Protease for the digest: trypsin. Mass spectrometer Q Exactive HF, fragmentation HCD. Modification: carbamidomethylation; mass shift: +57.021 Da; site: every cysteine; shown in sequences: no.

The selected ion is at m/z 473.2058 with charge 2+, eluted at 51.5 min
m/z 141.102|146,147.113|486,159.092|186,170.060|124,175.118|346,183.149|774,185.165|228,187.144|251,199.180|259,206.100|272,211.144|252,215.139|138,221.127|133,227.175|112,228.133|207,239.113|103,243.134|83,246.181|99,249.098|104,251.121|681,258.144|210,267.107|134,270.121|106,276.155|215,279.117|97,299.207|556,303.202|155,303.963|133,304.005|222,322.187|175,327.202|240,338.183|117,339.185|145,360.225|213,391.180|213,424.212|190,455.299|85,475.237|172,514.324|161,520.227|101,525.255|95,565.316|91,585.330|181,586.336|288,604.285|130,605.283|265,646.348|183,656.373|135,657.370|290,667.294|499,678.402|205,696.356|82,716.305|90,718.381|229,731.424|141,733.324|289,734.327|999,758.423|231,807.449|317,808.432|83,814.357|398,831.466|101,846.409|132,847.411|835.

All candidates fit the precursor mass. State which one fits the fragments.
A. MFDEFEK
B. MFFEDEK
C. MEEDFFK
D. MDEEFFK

Answer: B

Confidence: 0.99
Ions assigned:
| m/z | ion |
|---|---|
| 251.121 | a2 |
| 667.294 | y5 |
| 147.113 | y1 |
| 814.357 | y6 |
| 276.155 | y2 |
| 391.180 | y3 |
| 258.144 | y2-H2O |
| 520.227 | y4 |
| 279.117 | b2 |